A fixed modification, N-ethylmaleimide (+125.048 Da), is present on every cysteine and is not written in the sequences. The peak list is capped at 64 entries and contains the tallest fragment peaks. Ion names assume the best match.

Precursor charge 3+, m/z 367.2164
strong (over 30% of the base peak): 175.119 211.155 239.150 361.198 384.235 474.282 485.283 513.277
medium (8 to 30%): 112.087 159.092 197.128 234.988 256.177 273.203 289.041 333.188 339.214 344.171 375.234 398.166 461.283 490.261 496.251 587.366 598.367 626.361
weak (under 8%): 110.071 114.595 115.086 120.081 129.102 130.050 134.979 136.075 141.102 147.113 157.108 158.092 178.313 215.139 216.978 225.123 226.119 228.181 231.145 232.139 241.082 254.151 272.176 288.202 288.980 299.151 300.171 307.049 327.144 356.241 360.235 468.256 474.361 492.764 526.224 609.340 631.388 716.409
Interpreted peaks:
112.087 → immonium R-NH3
120.081 → b2-NH3²⁺
157.108 → y1-H2O
158.092 → y1-NH3
159.092 → immonium W
175.119 → y1
228.181 → a2
239.150 → b2-NH3
256.177 → b2
272.176 → internal LW-CO
300.171 → internal LW
344.171 → y2-NH3
356.241 → a3
361.198 → y2
384.235 → b3
474.282 → y3
485.283 → a4
496.251 → b4-NH3
513.277 → b4
587.366 → y4
598.367 → a5
609.340 → b5-NH3
626.361 → b5
716.409 → y5
Leading candidate: RVQELLWR
Confidence: firm
Other contenders: none found
Mods: none | Precursor error: -2.2 ppm | Bonds covered: 6 of 7 | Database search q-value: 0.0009 | Measured neutral mass: 1098.627 Da

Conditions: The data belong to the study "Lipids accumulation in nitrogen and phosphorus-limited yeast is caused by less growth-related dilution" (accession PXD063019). Species in the dataset: Yarrowia lipolytica and Rhodotorula toruloides. Recorded for this sample: strain: IFO0880; material: cells; method: label-free data-dependent acquisition, Orbitrap Fusion Lumos. The protease here was trypsin. Precursors were fragmented using HCD.